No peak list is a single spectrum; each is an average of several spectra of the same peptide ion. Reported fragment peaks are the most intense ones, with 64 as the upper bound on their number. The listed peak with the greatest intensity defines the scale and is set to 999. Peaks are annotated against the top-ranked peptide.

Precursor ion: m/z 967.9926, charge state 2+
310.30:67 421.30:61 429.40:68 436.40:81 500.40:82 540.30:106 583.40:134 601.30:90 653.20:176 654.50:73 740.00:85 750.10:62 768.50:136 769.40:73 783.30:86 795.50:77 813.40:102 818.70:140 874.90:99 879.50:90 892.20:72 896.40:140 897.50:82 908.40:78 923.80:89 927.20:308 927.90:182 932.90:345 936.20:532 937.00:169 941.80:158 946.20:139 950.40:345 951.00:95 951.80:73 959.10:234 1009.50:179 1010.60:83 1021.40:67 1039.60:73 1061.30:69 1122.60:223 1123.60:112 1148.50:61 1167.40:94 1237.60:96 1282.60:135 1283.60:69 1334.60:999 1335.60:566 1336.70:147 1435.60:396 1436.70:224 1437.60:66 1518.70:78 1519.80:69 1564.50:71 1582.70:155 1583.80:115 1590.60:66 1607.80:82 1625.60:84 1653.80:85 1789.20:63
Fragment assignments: y2 310.30, y3-18 421.30, b5 500.40, y4 540.30, b6-18 583.40, b6 601.30, y5 653.20, y6 768.50, y6 iso1 769.40, b8-18 795.50, b8 813.40, y15-18^2+ 874.90, y7 896.40, y7 iso1 897.50, b9-18 908.40, y16^2+ 932.90, precursor-18^2+ 959.10, y8 1009.50, y8 iso1 1010.60, b10-18 1021.40, b10 1039.60, y9 1122.60, y9 iso1 1123.60, y10 1237.60, b12 1282.60, b12 iso1 1283.60, y11 1334.60, y11 iso1 1335.60, y12 1435.60, y12 iso1 1436.70, y13 1582.70, y13 iso1 1583.80, b15-18 1607.80, y14 1653.80
Matches:
1. APLAM[Oxidation]TPDLLQDLTEYK, probability 0.99
Formula: C86H139N19O29S | Calculated monoisotopic mass: 1933.9707 Da | Residues whose order the peaks leave open: P2-L3, T14-E15, Y16-K17

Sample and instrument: The specimen is from Schizosaccharomyces pombe. The fragments were produced by CID. Fragment m/z values are accurate only to about 0.5.